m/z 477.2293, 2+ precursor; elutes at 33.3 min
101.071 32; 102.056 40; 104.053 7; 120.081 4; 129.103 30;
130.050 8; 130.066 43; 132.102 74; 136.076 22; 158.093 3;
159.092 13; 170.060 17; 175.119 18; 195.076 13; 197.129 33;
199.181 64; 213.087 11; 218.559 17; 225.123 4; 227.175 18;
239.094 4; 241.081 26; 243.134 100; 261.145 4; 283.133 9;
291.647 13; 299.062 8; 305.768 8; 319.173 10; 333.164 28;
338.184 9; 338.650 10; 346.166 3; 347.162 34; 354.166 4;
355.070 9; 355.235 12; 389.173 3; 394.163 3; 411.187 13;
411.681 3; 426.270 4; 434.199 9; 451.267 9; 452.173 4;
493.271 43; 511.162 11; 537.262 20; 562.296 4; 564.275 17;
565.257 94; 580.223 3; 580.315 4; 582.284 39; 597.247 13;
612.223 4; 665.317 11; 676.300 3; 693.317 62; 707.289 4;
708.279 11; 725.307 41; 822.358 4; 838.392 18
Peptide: ILQADQEL + an aluminium ion in place of three protons (+23.958 Da) (site open)
Chance of being right: 0.90
Other contenders: none in contention
Protein match: Apolipoprotein L1 (APOL1, O14791); Neutral mass: 952.444 Da
Labelled peaks:
101.071 32 imm. Q; 102.056 40 imm. E; 104.053 7 ?; 120.081 4 ?; 129.103 30 ?;
130.050 8 ?; 130.066 43 ?; 132.102 74 y1; 136.076 22 ?; 158.093 3 ?;
159.092 13 ?; 170.060 17 ?; 175.119 18 ?; 195.076 13 ?; 197.129 33 ?;
199.181 64 a2; 213.087 11 ?; 218.559 17 ?; 225.123 4 ?; 227.175 18 b2;
239.094 4 ?; 241.081 26 ?; 243.134 100 y2-H2O; 261.145 4 y2; 283.133 9 ?;
291.647 13 ?; 299.062 8 ?; 305.768 8 ?; 319.173 10 ?; 333.164 28 ?;
338.184 9 ?; 338.650 10 ?; 346.166 3 ?; 347.162 34 ?; 354.166 4 ?;
355.070 9 ?; 355.235 12 b3; 389.173 3 ?; 394.163 3 ?; 411.187 13 ?;
411.681 3 ?; 426.270 4 b4; 434.199 9 ?; 451.267 9 ?; 452.173 4 internal-LQAD(+23.96);
493.271 43 ?; 511.162 11 y4-NH3; 537.262 20 a5; 562.296 4 ?; 564.275 17 ?;
565.257 94 b5; 580.223 3 ?; 580.315 4 ?; 582.284 39 ?; 597.247 13 ?;
612.223 4 ?; 665.317 11 a6; 676.300 3 ?; 693.317 62 b6; 707.289 4 ?;
708.279 11 ?; 725.307 41 ?; 822.358 4 b7; 838.392 18 ?

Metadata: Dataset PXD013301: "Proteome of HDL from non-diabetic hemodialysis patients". The biological source of the sample is Homo sapiens. The sample: material: HDL from plasma; clinical group: healthy control (potential kidney donor). Protein digestion was performed with trypsin. Data acquired on Q Exactive.